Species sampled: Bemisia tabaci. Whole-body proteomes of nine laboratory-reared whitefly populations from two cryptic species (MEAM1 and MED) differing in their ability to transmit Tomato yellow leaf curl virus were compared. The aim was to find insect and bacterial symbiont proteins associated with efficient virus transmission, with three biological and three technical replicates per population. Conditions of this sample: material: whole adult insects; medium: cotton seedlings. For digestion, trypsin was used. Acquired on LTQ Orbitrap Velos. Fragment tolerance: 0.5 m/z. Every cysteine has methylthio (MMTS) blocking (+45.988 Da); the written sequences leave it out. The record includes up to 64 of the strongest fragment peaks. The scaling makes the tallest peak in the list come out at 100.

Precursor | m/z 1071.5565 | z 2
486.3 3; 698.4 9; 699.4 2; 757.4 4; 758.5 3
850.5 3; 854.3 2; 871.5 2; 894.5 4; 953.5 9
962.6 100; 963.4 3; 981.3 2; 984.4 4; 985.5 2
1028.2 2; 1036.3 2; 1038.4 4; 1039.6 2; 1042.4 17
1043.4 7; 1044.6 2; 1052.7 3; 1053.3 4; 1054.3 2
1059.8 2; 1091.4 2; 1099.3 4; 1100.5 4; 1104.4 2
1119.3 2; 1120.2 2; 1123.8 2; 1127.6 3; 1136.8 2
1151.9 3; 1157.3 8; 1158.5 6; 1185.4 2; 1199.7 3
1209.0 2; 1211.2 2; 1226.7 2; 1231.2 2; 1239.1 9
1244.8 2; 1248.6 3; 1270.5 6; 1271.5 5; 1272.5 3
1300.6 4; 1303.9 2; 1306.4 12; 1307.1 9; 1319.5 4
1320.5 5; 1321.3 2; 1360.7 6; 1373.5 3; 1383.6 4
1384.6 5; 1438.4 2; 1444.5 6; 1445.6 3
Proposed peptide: AFPPLNETSFGSPVPDTPIR [highly likely, 90%]
PTMs: none
Chemical formula: C98H148N24O30
Organism: Bemisia tabaci
Precursor neutral mass: 2141.098 Da
Fragment annotation:
486.3 → y4+
698.4 → y6+
699.4 → y6+ iso1
894.5 → y8+
953.5 → y18-H2O++
962.6 → y18++
1038.4 → y10+
1248.6 → b12+
1444.5 → b14+
1445.6 → b14+ iso1